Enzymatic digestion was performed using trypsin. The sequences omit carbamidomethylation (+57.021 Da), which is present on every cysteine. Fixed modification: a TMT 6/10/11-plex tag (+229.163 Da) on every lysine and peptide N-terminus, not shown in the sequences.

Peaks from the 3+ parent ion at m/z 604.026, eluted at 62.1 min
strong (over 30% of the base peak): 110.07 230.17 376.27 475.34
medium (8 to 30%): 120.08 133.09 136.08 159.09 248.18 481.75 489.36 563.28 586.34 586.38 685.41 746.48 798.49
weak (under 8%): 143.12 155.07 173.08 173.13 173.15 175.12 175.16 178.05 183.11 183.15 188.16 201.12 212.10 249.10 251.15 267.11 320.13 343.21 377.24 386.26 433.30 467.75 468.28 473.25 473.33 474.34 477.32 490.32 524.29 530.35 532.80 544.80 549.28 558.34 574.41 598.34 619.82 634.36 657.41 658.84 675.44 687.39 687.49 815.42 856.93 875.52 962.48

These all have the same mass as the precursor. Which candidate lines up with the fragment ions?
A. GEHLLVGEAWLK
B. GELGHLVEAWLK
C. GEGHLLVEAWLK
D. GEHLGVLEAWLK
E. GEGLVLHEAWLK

The answer is E.

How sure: 99%
What each peak is:
m/z 110.07: imm H
m/z 159.09: imm W
m/z 230.17: whole tag
m/z 249.10: internal HE-18
m/z 251.15: internal LH
m/z 267.11: internal HE
m/z 376.27: y1
m/z 468.28: b7^2
m/z 473.25: b3
m/z 489.36: y2
m/z 532.80: b8^2
m/z 558.34: a4
m/z 586.34: b4
m/z 657.41: a5
m/z 675.44: y3
m/z 685.41: b5
m/z 746.48: y4
m/z 798.49: b6
m/z 875.52: y5